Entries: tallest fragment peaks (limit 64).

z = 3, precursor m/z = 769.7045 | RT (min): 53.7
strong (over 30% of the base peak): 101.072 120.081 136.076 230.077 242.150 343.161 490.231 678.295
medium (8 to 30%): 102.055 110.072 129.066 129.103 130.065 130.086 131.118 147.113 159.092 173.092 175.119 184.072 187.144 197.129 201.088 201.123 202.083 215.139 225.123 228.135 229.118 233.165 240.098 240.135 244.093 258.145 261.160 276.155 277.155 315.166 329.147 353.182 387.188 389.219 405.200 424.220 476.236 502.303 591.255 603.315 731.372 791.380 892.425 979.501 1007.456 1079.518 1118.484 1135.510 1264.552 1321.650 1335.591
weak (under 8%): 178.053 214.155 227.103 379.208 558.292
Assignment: NDIFLQLQAEQDTLSDAEEK
Assignment confidence: almost certain, 99%
PTMs: none; Elemental formula: C98H155N25O39; Theoretical neutral mass: 2306.0914 Da; Mass error: +0.1 ppm; Bond coverage: 16 of 19; Neutral mass: 2306.092 Da
Fragment assignments: 343.161 (b3), 230.077 (b2), 678.295 (y6), 120.081 (Imm-F), 242.150 (internal LQ), 101.072 (Imm-Q), 490.231 (b4), 476.236 (y4), 892.425 (y8), 1007.456 (y9), 791.380 (y7), 129.103 (y1-H2O), 389.219 (internal FLQ), 261.160 (internal IF), 202.083 (a2), 233.165 (internal IF-CO), 276.155 (y2), 1118.484 (y10-NH3), 102.055 (Imm-E), 258.145 (y2-H2O), 201.088 (internal AE), 315.166 (a3), 1335.591 (y12), 329.147 (internal QAE), 147.113 (y1), 603.315 (b5), 1135.510 (y10), 405.200 (y3), 130.086 (y1-NH3), 201.123 (internal LS), 215.139 (internal TL), 244.093 (internal QD), 731.372 (b6), 1264.552 (y11), 387.188 (y3-H2O), 229.118 (internal DI), 187.144 (internal TL-CO), 197.129 (internal TL-H2O), 502.303 (internal IFLQ), 173.092 (internal AE-CO), 214.155 (internal LQ-CO)

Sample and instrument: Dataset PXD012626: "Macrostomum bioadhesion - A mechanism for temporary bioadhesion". Derived from Macrostomum lignano. Sample conditions: strain: DV1; material: tail tissue; extract: deglycosylated. Proteolysis: trypsin. Peptides were fragmented with HCD and the spectra were recorded on Q Exactive.